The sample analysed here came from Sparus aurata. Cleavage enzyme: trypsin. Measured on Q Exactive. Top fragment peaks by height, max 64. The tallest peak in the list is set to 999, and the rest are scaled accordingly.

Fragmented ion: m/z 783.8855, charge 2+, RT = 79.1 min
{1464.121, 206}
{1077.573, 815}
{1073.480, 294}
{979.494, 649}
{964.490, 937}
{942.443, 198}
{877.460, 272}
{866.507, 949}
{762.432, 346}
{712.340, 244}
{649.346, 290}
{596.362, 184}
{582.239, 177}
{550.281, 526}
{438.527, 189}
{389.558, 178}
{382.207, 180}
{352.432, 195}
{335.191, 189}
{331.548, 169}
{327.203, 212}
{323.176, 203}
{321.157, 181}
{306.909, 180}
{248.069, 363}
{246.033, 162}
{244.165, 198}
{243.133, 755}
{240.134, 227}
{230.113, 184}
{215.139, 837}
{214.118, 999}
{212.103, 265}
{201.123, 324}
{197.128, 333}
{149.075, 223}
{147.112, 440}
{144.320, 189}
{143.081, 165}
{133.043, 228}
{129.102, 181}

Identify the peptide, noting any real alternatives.
IESC(cam)LSDLVNTSTK [very strong]

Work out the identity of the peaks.
y(9) (964.490), a(2) (215.139), y(10) (1077.573), b(2) (243.133), y(5) (550.281), y(1) (147.112), y(7) (762.432), y(6) (649.346), y(8) (877.460), immonium C(cam) (133.043), int. LVN (327.203), y(3) (335.191), y(1)-H2O (129.102)

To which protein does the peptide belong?
Conserved oligomeric Golgi complex subunit 4 (COG4, A0A671UC72), residues 574 to 587.

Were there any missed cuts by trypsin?
No missed sites.